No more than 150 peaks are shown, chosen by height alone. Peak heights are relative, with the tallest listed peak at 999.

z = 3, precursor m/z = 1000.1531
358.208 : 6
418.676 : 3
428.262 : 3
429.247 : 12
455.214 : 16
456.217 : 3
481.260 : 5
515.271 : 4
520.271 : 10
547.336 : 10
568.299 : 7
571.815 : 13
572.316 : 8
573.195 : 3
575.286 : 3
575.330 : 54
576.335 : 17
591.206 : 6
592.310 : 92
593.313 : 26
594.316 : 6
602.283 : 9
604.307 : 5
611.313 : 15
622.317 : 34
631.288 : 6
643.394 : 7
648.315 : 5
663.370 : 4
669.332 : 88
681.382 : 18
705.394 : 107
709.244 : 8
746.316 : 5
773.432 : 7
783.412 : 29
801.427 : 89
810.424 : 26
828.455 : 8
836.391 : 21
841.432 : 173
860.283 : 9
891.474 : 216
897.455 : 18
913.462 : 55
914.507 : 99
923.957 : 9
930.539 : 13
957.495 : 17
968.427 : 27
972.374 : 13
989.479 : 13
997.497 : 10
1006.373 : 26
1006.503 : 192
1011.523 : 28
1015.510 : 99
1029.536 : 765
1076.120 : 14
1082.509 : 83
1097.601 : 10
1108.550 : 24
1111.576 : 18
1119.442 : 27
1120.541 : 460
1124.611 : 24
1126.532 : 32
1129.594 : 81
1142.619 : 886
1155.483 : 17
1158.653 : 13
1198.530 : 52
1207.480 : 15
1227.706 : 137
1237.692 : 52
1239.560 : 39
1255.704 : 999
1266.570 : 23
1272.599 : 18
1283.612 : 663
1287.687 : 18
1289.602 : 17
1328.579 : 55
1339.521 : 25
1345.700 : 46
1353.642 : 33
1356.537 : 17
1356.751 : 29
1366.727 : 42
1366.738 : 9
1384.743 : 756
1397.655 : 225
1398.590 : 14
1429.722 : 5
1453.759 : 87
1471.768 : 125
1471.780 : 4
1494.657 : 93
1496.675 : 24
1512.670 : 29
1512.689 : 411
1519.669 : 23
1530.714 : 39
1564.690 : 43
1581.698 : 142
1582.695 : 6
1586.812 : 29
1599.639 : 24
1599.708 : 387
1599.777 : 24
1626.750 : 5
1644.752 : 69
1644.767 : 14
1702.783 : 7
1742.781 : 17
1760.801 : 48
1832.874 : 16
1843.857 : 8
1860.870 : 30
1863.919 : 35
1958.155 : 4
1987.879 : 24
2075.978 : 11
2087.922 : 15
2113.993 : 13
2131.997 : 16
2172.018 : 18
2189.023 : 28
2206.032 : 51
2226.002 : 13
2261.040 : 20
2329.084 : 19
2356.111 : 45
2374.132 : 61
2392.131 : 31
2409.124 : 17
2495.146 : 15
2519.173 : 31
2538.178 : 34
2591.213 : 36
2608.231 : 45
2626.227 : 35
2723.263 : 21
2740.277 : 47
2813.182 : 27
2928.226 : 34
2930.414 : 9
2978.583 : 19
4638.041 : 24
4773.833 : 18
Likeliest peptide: RGTLFPELDLIESNNYNDWLYSNPK - good
PTMs: none; Chemical formula: C136H200N34O43; Calculated monoisotopic mass: 2997.4509 Da; Precursor mass error: -4.5 ppm; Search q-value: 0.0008
Peak assignments:
1255.704  b11
1142.619  b10
1029.536  b9
1384.743  b12
841.432  b15-H2O²⁺
1227.706  a11
1471.768  b13
914.507  b8
801.427  b7
1453.759  b13-H2O
2374.132  b20-NH3
575.330  b5
1237.692  b11-H2O
1366.727  b12-H2O
1356.751  a12
783.412  b7-H2O
1011.523  b9-H2O
1124.611  b10-H2O
2261.040  b19-NH3
681.382  int. PELDLI
576.335  b5+i
455.214  int. PELD
571.815  b10²⁺
547.336  a5
572.316  b10²⁺+i
773.432  a7
568.299  int. PELDL
358.208  y3
515.271  b9²⁺
428.262  b4
456.217  int. PELD+i

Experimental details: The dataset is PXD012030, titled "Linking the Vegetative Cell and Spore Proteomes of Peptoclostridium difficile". Taxon: Clostridioides difficile 630. Sample details: strain: 630; method: 15N metabolic labelling; ZIC-HILIC fractionation; nanoLC FT-ICR MS/MS. The peptides come from proteins digested with trypsin.